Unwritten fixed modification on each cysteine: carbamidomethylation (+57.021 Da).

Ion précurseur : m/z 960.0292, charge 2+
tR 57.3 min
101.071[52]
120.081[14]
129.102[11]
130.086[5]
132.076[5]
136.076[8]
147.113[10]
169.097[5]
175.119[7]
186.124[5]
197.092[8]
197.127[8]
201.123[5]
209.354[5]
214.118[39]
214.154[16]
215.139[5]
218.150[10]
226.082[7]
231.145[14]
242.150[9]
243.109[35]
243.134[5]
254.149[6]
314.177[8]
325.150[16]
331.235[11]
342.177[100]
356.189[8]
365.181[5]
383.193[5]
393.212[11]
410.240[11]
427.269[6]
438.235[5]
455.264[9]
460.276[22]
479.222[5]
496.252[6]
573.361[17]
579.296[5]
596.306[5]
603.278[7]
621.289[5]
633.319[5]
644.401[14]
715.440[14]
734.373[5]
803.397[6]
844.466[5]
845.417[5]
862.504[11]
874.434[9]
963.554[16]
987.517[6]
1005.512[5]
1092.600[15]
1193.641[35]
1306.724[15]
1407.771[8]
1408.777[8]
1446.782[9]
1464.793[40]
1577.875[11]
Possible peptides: {"VNQIGTLTETFAAIELAK": "99%"}
Calculated mass: 1918.0411 Da
Precursor mass error: +1.4 ppm
Cleavages seen: 16 of 17
Observed mass: 1918.044 Da
Order not fixed by the main ion series: V1-N2
Peak identities: imm. Q 101.07 | imm. F 120.08 | y(1)-18 129.10 | y(1)-17 130.09 | y(1) 147.11 | a(2) 186.12 | b(2)-17 197.09 | internal-TL-18 197.13 | y(2)-17 201.12 | b(2) 214.12 | internal-QI-28 214.15 | internal-TL 215.14 | y(2) 218.15 | internal-QI 242.15 | internal-NQ 243.11 | internal-IE 243.13 | b(3)-17 325.15 | y(3) 331.24 | b(3) 342.18 | a(4) 427.27 | b(4)-17 438.24 | b(4) 455.26 | y(4) 460.28 | y(5) 573.36 | b(6)-17 596.31 | y(6) 644.40 | y(7) 715.44 | y(16)-18(2+) 844.47 | y(8) 862.50 | y(9) 963.55 | y(10) 1092.60 | y(11) 1193.64 | y(12) 1306.72 | y(13) 1407.77 | y(13) M+1 1408.78 | y(14)-18 1446.78 | y(14) 1464.79 | y(15) 1577.88

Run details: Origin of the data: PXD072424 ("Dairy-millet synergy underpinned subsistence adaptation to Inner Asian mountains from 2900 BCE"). Palaeoproteomic analysis of archaeological human dental calculus from a long-used mountain cemetery, spanning about 3000 BCE to 1400 CE. It traces dairy consumption, including the milk species, over time alongside isotope evidence for millet consumption. Each run is calculus from one individual, with one individual injected twice. Recorded for this sample: organism: Homo sapiens; material: dental calculus; extract: EDTA demineralization, FASP tryptic digest. Proteins were proteolysed with trypsin. Instrument: Q Exactive HF.